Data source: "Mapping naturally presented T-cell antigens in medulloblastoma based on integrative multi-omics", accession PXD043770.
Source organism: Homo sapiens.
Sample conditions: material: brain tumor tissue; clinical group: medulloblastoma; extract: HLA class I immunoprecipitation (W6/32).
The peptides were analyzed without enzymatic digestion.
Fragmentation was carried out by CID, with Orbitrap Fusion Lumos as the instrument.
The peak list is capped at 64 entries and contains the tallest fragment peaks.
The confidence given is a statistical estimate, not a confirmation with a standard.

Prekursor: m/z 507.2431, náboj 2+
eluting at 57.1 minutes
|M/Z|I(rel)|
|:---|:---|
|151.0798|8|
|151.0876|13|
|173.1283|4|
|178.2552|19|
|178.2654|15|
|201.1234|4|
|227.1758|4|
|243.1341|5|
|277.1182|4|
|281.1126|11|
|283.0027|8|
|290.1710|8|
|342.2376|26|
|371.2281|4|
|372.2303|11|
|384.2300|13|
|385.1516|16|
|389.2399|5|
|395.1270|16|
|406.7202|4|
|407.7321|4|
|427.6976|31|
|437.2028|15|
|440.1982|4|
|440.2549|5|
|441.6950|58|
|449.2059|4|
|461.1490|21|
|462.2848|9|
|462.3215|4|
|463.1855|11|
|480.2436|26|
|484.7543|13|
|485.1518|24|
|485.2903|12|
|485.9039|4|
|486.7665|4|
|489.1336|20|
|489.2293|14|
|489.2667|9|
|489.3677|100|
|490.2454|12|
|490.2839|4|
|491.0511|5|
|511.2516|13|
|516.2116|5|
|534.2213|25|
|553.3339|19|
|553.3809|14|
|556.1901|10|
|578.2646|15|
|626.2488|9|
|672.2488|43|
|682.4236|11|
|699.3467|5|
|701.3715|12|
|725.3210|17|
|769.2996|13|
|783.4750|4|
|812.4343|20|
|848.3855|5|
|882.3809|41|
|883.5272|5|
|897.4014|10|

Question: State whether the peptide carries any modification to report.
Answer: Negative.

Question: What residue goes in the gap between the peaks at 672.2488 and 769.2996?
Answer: It works out to 97.0508, which fits proline (P) (residue mass 97.0528).

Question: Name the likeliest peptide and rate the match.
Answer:
- SEEDPNPLL - secure, 99%

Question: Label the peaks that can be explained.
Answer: 342.2376 -> y3, 553.3339 -> y5, 461.1490 -> b4, 672.2488 -> b6, 769.2996 -> b7, 882.3809 -> b8, 227.1758 -> y2-H2O